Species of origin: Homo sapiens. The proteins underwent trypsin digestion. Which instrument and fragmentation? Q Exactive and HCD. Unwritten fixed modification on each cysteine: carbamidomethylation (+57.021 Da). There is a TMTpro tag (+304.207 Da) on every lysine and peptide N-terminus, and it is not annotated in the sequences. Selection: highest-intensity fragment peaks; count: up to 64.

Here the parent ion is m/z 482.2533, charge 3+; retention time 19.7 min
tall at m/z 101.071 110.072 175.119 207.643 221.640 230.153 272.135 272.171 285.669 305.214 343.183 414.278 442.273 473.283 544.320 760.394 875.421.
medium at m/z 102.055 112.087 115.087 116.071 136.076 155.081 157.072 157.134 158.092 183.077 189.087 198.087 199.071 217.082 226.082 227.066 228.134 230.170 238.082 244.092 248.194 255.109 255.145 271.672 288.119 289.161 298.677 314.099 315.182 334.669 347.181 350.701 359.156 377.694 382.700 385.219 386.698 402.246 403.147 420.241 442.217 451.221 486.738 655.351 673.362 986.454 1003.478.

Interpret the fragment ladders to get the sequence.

Neutral mass 1443.738 Da (precursor m/z 482.2533, 3+).

We read the y series from the C-terminus, starting from water plus a proton (19.018):
y1 175.119: +156.101 = R
y2 289.161: +114.042 = N
y3 402.246: +113.085 = L/I
y4 473.283: +71.037 = A
y5 544.320: +71.037 = A
y6 673.362: +129.042 = E
y7 760.394: +87.032 = S
y8 875.421: +115.027 = D
y9 1003.478: +128.057 = Q
Mass difference, last y ion to MH+: 441.27 = H with the terminal +304.21

Sequence matched: HQDSEAAINR (theoretical mass 1443.739 Da). The ladders do not distinguish L from I.

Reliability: 99%
Fragment ions: 442.27 is b1 | 175.12 is y1 | 110.07 is immonium H | 544.32 is y5 | 343.18 is b3(2+) | 414.28 is a1 | 101.07 is immonium Q | 760.39 is y7 | 473.28 is y4 | 221.64 is b1(2+) | 875.42 is y8 | 305.21 is whole tag | 272.14 is y2-17 | 285.67 is b2(2+) | 673.36 is y6 | 402.25 is y3 | 377.69 is b4-18(2+) | 334.67 is b3-17(2+) | 386.70 is b4(2+) | 289.16 is y2 | 112.09 is immonium R-17 | 288.12 is internal SEA | 158.09 is y1-17 | 655.35 is y6-18 | 986.45 is y9-17 | 217.08 is internal SE | 1003.48 is y9 | 199.07 is internal SE-18 | 102.06 is immonium E | 385.22 is y3-17 | 442.22 is b5-18(2+) | 359.16 is internal SEAA | 244.09 is internal QD | 451.22 is b5(2+) | 403.15 is internal DSEA | 486.74 is b6(2+) | 228.13 is internal IN | 189.09 is internal SE-28